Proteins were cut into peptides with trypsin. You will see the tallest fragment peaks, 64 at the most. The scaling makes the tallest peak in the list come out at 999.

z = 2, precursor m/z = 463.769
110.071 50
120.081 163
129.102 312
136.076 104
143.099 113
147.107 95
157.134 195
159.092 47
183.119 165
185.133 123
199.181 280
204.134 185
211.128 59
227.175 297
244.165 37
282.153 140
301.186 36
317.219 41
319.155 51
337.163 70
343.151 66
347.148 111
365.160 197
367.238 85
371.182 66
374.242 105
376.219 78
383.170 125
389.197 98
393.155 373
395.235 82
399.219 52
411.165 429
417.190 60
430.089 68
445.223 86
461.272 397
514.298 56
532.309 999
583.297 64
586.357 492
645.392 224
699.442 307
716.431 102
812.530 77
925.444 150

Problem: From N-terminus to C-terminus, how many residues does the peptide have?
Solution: Length: 10 residues.

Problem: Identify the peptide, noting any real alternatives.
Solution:
* (-17.03)-QVALASGLGK 99%

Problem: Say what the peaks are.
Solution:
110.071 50 n/a
120.081 163 n/a
129.102 312 y1-H2O
136.076 104 n/a
143.099 113 n/a
147.107 95 n/a
157.134 195 n/a
159.092 47 n/a
183.119 165 n/a
185.133 123 n/a
199.181 280 n/a
204.134 185 y2
211.128 59 n/a
227.175 297 n/a
244.165 37 n/a
282.153 140 n/a
301.186 36 n/a
317.219 41 y3
319.155 51 n/a
337.163 70 n/a
343.151 66 n/a
347.148 111 n/a
365.160 197 n/a
367.238 85 n/a
371.182 66 n/a
374.242 105 y4
376.219 78 n/a
383.170 125 n/a
389.197 98 n/a
393.155 373 n/a
395.235 82 n/a
399.219 52 n/a
411.165 429 n/a
417.190 60 n/a
430.089 68 n/a
445.223 86 n/a
461.272 397 y5
514.298 56 y6-H2O
532.309 999 y6
583.297 64 n/a
586.357 492 n/a
645.392 224 y7
699.442 307 n/a
716.431 102 y8
812.530 77 n/a
925.444 150 n/a

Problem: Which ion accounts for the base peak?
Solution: The ion y6 accounts for m/z 532.309: the last 6 residues (ASGLGK), charge 1+.

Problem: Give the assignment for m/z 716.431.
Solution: You are looking at y8 at m/z 716.431, which corresponds to the last 8 residues (ALASGLGK), charge 1+.

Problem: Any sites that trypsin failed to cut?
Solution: It has none.

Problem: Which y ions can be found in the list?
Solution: y2, y3, y4, y5, y6, y7 and y8.